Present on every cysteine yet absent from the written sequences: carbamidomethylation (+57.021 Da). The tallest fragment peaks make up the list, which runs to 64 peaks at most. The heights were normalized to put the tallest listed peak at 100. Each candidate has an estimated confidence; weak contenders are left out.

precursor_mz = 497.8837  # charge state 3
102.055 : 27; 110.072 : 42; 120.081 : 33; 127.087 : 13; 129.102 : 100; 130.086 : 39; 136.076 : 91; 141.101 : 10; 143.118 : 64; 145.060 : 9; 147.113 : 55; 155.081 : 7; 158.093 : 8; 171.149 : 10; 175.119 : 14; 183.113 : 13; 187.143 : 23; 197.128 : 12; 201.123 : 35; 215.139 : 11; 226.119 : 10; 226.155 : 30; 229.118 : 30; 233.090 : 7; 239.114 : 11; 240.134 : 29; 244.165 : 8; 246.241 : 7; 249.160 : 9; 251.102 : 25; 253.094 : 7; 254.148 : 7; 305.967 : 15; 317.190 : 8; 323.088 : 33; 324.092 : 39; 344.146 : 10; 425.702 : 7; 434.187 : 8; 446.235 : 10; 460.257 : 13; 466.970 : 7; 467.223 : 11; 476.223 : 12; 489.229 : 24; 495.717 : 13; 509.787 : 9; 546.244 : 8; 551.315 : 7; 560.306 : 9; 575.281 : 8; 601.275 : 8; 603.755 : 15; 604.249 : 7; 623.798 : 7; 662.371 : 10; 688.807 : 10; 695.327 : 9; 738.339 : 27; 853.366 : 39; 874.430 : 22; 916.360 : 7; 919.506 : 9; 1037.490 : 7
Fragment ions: 175.119 y1 +R, 317.190 y3 +AA, 446.235 y4 +E, 575.281 y5 +E, 738.339 y6 +Y, 853.366 y7 +D, 495.717 y8++ +H, 546.244 y9++ +T, 603.755 y10++ +D, 688.807 y12++ +GI, 158.093 y1-NH3, 145.060 a2, 467.223 internal-IDTH, 102.055 imm. E, 110.072 imm. H, 136.076 imm. Y
Rank 1: DGIDTHDYEEAAR
Confidence: 99%
Modified residues: none; Formula: C61H90N18O26; Calculated mass: 1490.6274 Da; Matched intensity: 28%; Bonds covered: 10 of 12; From protein: Glycine/sarcosine/betaine reductase complex,protein B, alpha and beta subunits (CD630_17400, Q186U8); Protein's organism: Clostridioides difficile; Observed mass: 1490.629 Da; Residues whose order the peaks leave open: G2-I3

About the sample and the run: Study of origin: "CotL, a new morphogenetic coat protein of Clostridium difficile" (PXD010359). The sample material stems from Clostridioides difficile 630. Conditions of this sample: strain: 630; material: spores; extract: total spore proteins, urea 8 M. Protein digestion was performed with trypsin. Spectra from Q Exactive HF, fragmentation method HCD.